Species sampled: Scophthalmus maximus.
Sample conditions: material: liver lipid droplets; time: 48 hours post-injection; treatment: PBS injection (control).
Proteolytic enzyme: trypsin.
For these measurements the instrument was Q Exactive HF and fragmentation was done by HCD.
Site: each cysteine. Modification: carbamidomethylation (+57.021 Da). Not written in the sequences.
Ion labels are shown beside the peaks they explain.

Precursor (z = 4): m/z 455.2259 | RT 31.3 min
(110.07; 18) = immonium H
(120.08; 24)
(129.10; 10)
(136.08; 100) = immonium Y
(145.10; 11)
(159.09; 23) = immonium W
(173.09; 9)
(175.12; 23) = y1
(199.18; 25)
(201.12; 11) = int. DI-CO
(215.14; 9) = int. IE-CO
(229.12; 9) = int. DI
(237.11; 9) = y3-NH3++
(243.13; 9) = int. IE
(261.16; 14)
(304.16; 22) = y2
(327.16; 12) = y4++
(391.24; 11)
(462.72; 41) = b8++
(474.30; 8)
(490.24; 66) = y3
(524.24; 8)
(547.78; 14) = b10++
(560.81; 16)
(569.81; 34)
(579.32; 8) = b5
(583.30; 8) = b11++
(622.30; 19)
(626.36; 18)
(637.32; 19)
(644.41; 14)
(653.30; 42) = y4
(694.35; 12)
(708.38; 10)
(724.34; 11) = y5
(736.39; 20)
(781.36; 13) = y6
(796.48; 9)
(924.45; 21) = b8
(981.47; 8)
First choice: KHEAIETDIGAYWER
Probability: 0.99
Lower-ranked matches: nothing close
Share of listed intensity explained: 61%
Cleavages seen: 8 of 14
Observed mass: 1816.874 Da